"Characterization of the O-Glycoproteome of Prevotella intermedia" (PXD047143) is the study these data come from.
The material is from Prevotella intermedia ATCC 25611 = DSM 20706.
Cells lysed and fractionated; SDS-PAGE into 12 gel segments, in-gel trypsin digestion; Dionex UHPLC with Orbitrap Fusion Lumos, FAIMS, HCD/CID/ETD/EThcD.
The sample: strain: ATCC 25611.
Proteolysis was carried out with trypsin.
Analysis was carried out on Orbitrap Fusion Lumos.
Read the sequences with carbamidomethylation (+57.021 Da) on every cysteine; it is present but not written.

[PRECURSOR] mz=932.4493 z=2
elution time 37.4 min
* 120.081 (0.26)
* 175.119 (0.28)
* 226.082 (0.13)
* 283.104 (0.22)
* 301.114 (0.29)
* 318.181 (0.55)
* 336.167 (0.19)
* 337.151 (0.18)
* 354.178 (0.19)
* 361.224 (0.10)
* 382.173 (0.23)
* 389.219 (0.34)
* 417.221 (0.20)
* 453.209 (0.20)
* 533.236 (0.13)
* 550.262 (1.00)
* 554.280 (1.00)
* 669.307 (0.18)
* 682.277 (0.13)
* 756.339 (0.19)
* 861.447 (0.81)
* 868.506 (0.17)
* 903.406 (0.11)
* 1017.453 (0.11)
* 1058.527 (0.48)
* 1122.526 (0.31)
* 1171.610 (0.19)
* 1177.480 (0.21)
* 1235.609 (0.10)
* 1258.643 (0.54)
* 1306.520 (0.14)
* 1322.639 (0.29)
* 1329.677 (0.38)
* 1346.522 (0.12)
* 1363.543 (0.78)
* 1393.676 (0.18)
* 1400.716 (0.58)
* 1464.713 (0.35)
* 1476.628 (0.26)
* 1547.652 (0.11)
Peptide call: ENGVAASINM(ox)PTLPYDR (confident)
PTMs: oxidation on M10
Monoisotopic mass: 1862.8833 Da
Explained intensity: 55%
Backbone bonds with an ion: 10 of 16
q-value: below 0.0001
Protein match: Lipocalin-like domain-containing protein (CTI18_00555, A0A2G8I8T2)
Observed mass: 1862.884 Da
Stretches of unproven order: E1-G3, N9-M10, P11-L13, Y15-D16
Matched peaks: {"y1": 175.12, "b2-H2O": 226.08, "b3-H2O": 283.10, "b3": 301.11, "b4-H2O": 382.17, "y3": 453.21, "y4-NH3": 533.24, "y4": 550.26, "y7": 861.45, "y9-CH4SO": 1058.53, "y9": 1122.53, "y10-CH4SO": 1171.61, "y10": 1235.61, "y11-CH4SO": 1258.64, "y11": 1322.64, "y12-CH4SO": 1329.68, "y12": 1393.68, "y13-CH4SO": 1400.72, "y13": 1464.71}
Probably mixed in: GLFAIGECNFSDHGANR [z=2] - b3 318.18, b4 389.22, y4 417.22, y5 554.28, y6 669.31, y7 756.34, y8 903.41, y9 1017.45, y10 1177.48, y11 1306.52, y12 1363.54, y13 1476.63